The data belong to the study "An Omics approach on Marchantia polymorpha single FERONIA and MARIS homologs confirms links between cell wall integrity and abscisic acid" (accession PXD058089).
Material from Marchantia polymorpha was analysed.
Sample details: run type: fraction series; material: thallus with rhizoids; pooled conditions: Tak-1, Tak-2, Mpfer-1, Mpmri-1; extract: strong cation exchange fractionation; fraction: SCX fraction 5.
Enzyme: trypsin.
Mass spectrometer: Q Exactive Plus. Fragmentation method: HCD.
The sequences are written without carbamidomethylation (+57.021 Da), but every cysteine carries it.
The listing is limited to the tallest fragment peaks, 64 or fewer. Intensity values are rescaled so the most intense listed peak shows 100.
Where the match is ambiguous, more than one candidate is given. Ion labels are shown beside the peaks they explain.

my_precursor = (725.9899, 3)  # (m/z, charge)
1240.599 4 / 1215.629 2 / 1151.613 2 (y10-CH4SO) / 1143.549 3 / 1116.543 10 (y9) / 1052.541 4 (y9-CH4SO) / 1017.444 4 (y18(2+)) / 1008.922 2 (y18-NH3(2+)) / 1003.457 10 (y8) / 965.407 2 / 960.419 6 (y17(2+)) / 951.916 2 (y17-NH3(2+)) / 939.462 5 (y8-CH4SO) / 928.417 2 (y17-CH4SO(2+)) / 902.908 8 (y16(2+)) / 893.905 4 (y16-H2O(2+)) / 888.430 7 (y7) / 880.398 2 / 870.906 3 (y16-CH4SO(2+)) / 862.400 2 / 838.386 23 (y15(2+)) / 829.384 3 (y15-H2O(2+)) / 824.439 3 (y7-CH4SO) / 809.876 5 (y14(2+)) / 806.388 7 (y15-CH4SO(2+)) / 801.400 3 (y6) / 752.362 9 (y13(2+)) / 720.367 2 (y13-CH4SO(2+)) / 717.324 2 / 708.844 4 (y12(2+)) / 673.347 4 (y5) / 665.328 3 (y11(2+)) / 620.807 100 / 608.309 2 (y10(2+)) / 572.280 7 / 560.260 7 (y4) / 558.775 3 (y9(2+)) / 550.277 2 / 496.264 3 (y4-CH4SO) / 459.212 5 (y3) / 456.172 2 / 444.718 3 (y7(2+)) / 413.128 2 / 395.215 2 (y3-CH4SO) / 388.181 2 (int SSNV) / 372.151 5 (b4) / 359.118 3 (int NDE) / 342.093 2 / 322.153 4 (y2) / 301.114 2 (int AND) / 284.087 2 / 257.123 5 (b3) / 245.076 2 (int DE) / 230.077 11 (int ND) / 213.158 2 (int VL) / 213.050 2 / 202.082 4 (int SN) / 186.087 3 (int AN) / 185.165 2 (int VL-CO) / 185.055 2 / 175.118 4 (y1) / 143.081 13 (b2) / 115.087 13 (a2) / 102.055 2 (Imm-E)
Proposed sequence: AANDEGDSSNVLDSQLTHM[+15.9949]R
Assignment confidence: confident, 99%
Mods: oxidation on M19; Chemical formula: C85H138N28O37S; Intensity explained: 63%; Bond coverage: 18 of 19; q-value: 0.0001